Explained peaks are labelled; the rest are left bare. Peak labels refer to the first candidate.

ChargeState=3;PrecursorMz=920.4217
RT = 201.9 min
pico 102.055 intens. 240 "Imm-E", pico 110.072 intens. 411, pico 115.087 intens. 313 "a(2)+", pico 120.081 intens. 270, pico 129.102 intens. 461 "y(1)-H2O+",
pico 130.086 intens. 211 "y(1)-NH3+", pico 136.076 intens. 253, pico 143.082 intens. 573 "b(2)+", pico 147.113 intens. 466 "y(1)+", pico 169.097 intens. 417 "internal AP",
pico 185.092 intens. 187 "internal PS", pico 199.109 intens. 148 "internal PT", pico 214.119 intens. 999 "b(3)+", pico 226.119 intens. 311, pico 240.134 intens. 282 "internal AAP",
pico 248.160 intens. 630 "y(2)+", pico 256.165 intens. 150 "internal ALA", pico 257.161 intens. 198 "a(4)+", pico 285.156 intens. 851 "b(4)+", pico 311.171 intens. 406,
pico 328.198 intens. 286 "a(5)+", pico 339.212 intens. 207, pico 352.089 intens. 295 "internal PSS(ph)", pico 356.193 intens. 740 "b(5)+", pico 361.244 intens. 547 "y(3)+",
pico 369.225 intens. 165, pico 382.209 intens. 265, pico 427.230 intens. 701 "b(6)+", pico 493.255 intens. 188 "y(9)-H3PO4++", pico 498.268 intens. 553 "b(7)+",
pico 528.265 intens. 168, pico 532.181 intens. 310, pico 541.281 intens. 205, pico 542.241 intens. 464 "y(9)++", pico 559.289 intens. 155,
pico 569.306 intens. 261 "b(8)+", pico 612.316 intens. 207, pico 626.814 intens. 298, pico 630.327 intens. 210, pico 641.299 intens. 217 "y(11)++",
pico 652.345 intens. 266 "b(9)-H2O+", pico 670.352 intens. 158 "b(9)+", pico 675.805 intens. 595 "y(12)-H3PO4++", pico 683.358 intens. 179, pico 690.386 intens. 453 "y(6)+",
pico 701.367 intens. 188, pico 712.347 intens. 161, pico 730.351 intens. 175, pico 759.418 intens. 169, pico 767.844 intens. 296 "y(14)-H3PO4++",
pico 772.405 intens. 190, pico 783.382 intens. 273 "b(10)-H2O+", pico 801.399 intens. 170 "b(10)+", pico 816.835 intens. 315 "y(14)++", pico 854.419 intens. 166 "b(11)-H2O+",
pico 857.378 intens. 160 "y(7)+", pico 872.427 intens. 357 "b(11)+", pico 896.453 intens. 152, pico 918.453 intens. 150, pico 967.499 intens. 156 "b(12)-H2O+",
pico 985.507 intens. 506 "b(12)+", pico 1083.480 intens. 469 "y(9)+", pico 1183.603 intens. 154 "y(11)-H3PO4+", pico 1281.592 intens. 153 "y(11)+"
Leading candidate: AAAAAAAATMALAAPSS(ph)PTPES(ph)PTMLTK
Match probability: 0.90
Competing matches: AAAAAAAATMALAAPS(ph)SPTPES(ph)PTMLTK, 0.10
Chemical formula: C111H189N29O44P2S2
Share of listed intensity explained: 74%
Bonds covered: 19 of 27
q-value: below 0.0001
Taxon: Homo sapiens
Precursor neutral mass: 2758.243 Da
Order taken from the database: P15-S17, P18-T19, P20-E21, P23-M25

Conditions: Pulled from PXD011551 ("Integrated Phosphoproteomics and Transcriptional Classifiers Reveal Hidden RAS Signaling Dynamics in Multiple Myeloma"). Biological source: Homo sapiens. Sample details: health: multiple myeloma; strain: MM.1S; extract: phosphopeptide enrichment (Fe3+-IMAC). Digestion: trypsin. MS2 spectra: HCD, acquired on Q Exactive Plus.